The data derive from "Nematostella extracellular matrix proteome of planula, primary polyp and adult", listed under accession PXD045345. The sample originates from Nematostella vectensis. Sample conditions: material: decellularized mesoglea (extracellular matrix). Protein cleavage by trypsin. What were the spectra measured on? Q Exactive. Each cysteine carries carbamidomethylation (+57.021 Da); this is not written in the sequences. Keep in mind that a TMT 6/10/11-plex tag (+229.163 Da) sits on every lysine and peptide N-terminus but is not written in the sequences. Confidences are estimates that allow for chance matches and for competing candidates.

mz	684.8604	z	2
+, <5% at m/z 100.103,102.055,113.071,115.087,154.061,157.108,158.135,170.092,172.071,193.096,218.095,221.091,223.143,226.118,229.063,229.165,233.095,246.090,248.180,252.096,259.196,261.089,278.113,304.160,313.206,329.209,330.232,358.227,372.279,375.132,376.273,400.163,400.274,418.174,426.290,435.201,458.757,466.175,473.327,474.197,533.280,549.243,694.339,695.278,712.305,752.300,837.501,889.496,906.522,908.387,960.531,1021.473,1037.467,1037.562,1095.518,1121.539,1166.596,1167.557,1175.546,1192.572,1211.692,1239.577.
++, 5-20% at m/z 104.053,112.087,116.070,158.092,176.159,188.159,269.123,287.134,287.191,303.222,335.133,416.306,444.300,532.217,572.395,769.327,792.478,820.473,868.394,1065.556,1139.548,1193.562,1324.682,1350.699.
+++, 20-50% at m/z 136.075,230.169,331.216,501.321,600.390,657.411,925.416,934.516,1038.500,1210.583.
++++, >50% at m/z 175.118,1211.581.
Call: TIGVGYNMER
Confidence in the match: very strong, 99%
Modified residues: only the fixed ones | Precursor mass error: -0.6 ppm | Matched intensity: 64% | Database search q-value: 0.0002 | Protein: Uncharacterized protein (NEMVEDRAFT_v1g243369, A7S7F4) | Residues: 78-87 | Protein's organism: Nematostella vectensis | Order not shown by the fragments: none
Peak annotations:
ion	m/z
immonium E	102.055
immonium M	104.053
immonium R-NH3	112.087
immonium Y	136.075
y1-H2O	157.108
y1-NH3	158.092
y1	175.118
internal GY-CO	193.096
internal NM-CO	218.095
internal GY	221.091
tag ion	230.169
internal ME-CO	233.095
internal NM	246.090
internal ME	261.089
internal YN	278.113
y2-NH3	287.134
a1	303.222
y2	304.160
b1	331.216
internal GYN	335.133
internal NME	375.132
a2	416.306
y3-NH3	418.174
b2-H2O	426.290
y3	435.201
b2	444.300
internal GYNM	466.175
a3	473.327
b3	501.321
y4-NH3	532.217
y4	549.243
a4	572.395
b4	600.390
b5	657.411
y5-NH3	695.278
y5	712.305
y6-NH3	752.300
y6	769.327
a6	792.478
b6	820.473
y7	868.394
a7	906.522
y8-NH3	908.387
y8	925.416
b7	934.516
y9-NH3	1021.473
a8	1037.562
y9	1038.500
b8	1065.556